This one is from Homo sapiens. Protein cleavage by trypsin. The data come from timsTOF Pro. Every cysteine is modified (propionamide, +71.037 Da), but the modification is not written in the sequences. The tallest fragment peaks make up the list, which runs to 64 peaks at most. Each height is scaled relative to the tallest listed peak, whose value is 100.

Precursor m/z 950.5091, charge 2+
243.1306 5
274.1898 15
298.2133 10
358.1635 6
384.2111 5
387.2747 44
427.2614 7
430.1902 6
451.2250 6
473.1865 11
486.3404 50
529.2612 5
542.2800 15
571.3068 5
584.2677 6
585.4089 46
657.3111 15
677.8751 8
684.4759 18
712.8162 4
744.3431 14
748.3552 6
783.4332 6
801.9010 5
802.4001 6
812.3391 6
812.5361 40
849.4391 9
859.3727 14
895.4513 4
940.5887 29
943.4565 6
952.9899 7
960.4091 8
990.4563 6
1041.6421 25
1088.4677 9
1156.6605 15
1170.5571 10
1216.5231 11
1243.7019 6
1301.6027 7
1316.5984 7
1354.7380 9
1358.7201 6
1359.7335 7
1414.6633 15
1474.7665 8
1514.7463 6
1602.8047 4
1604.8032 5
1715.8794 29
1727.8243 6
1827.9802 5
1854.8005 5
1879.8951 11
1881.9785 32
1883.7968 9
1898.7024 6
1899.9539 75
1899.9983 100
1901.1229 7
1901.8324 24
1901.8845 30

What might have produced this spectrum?
ALLEDDSDTQQVVVLVR - secure

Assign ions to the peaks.
274.1898: y2
387.2747: y3
486.3404: y4
585.4089: y5
684.4759: y6
812.5361: y7
940.5887: y8
1041.6421: y9
1156.6605: y10
1243.7019: y11
1358.7201: y12
1602.8047: y14
801.9010: y14++
1715.8794: y15
298.2133: b3
427.2614: b4
542.2800: b5
657.3111: b6
744.3431: b7
859.3727: b8
960.4091: b9
1088.4677: b10
1216.5231: b11
1414.6633: b13
849.4391: y15-H2O++
1899.9983: precursor
358.1635: int LED
473.1865: int LEDD
802.4001: y14++ isotope
1359.7335: y12 isotope

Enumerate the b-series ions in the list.
b3, b4, b5, b6, b7, b8, b9, b10, b11 and b13.

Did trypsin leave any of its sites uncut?
No.

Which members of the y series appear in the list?
y2, y3, y4, y5, y6, y7, y8, y9, y10, y11, y12, y14 and y15.

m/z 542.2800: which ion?
You are looking at b5 at m/z 542.2800, which corresponds to the first 5 residues (ALLED), charge 1+.